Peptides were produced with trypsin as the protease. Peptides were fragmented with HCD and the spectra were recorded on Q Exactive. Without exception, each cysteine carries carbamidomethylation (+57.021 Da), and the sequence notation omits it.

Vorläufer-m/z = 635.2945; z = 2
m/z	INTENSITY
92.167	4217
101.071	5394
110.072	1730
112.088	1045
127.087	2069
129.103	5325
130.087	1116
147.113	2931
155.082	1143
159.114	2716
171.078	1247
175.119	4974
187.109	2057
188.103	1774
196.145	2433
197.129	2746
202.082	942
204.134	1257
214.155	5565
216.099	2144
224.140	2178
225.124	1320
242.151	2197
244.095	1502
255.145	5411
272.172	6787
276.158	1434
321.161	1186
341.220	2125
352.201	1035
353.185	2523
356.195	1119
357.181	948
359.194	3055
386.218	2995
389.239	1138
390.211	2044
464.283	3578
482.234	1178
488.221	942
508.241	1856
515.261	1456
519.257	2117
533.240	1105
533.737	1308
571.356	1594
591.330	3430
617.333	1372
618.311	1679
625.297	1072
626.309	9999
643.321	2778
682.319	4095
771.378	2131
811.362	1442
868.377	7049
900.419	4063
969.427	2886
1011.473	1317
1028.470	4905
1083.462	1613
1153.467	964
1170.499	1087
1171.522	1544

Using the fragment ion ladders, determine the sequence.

With m/z 635.2945 and charge 2+, the precursor has a neutral mass of 1268.574 Da.

y series read C-terminus first; origin at water plus a proton (19.018):
y1 175.119: +156.101 = R
y3 390.211: +215.092 = a mass that would fit N + T, or Q + S
y4 519.257: +129.046 = E
y5 682.319: +163.062 = Y
y6 811.362: +129.043 = E
y7 868.377: +57.015 = G
y8 969.427: +101.050 = T
y9 1083.462: +114.035 = N
y10 1170.499: +87.037 = S
Mass difference, last y ion to MH+: 99.08 = V

From these steps alone: VSNTGEYE[215.092 Da]R.

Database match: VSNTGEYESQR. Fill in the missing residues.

215.092: SQ, 215.091 by calculation
Whole peptide: calculated 1268.563 Da, measured 1268.574.

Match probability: 0.99
Fragment annotation: {"imm(Q)": 101.07, "imm(R-NH3)": 112.09, "a2": 159.11, "y1": 175.12, "b2": 187.11, "y3": 390.21, "y4": 519.26, "y9-H2O^2": 533.24, "y5": 682.32, "y6": 811.36, "y7": 868.38, "y8": 969.43, "y9": 1083.46, "y10-NH3": 1153.47, "y10": 1170.50}